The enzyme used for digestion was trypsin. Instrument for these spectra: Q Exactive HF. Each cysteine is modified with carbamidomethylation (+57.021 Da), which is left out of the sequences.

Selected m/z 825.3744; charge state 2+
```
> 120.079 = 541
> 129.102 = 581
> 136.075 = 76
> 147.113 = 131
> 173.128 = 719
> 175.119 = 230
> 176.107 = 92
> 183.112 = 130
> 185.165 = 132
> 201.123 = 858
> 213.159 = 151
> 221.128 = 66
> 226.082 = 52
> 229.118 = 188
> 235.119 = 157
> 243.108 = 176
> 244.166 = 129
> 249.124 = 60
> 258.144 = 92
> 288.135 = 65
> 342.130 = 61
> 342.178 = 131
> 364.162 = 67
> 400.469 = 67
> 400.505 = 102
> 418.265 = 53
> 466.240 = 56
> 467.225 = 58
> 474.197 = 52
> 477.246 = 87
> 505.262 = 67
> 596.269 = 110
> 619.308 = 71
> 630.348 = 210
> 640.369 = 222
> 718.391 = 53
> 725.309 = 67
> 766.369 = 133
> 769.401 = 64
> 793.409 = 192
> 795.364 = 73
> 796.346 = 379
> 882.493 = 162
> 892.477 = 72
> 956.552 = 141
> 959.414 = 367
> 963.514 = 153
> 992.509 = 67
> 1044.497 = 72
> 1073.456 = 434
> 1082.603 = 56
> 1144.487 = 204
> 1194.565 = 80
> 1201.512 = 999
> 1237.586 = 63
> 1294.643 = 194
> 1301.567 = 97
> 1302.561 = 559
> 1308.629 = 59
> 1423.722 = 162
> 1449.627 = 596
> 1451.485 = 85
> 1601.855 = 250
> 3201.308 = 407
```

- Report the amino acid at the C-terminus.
  Arginine, written R.

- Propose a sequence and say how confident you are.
  TVFTGANYAEEYQ[Deamidated]R (0.95)

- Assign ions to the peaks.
  175.119: y1; 467.225: y3; 596.269: y4; 725.309: y5; 796.346: y6; 959.414: y7; 1073.456: y8; 1144.487: y9; 1201.512: y10; 1302.561: y11; 1449.627: y12; 201.123: b2; 183.112: b2-H2O; 173.128: a2; 221.128: internal FT-CO; 243.108: internal GAN; 249.124: internal FT; 120.079: immonium F; 136.075: immonium Y

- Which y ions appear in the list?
  y1, y3, y4, y5, y6, y7, y8, y9, y10, y11 and y12.

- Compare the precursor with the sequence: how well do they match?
  The calculated value is m/z 825.3757, and the resulting error is -1.6 ppm.

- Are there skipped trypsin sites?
  None present.